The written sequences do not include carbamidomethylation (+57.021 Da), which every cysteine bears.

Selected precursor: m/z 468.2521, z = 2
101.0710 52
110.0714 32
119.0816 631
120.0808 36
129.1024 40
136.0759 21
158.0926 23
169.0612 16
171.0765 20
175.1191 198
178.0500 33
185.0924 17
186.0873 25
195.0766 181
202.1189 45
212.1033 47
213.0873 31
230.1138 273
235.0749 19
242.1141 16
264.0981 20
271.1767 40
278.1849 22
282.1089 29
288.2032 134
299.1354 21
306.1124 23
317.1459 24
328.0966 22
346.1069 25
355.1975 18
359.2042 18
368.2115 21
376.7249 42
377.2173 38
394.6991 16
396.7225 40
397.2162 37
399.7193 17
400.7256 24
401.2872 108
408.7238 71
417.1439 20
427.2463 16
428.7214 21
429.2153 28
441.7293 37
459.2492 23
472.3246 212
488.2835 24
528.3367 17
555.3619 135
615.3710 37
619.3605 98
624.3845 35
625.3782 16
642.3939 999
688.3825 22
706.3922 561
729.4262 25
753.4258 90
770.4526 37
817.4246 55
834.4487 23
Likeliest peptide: TQSM[Oxidation]AIIR, 99%
Mods: oxidation on M4 | Chemical formula: C38H70N12O13S | Monoisotopic mass: 934.4906 Da | Mass error: -1.0 ppm | Neutral mass: 934.490 Da | Specificity: one end was not made by the enzyme | Residues whose order the peaks leave open: none
Identified fragments: 101.0710 (Q immonium) | 158.0926 (y1-NH3) | 175.1191 (y1) | 202.1189 (a2) | 212.1033 (b2-H2O) | 213.0873 (b2-NH3) | 230.1138 (b2) | 271.1767 (y2-NH3) | 288.2032 (y2) | 299.1354 (b3-H2O) | 306.1124 (SM[Oxidation]A internal) | 317.1459 (b3) | 401.2872 (y3) | 408.7238 (y7-H2O++) | 459.2492 (precursor-H2O++) | 472.3246 (y4) | 555.3619 (y5-CH4SO) | 619.3605 (y5) | 642.3939 (y6-CH4SO) | 688.3825 (y6-H2O) | 706.3922 (y6) | 770.4526 (y7-CH4SO) | 817.4246 (y7-NH3) | 834.4487 (y7)

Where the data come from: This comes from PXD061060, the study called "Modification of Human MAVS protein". Species sampled: Homo sapiens. Experimental condition: strain: HEK293; material: immunoprecipitated MAVS protein gel band; genotype: MAVS overexpression (plasmid transfection); time: 24 h after transfection; extract: MAVS immunoprecipitation, in-gel trypsin digest. The protease used was trypsin. Spectra from Orbitrap Exploris 480, fragmentation method HCD.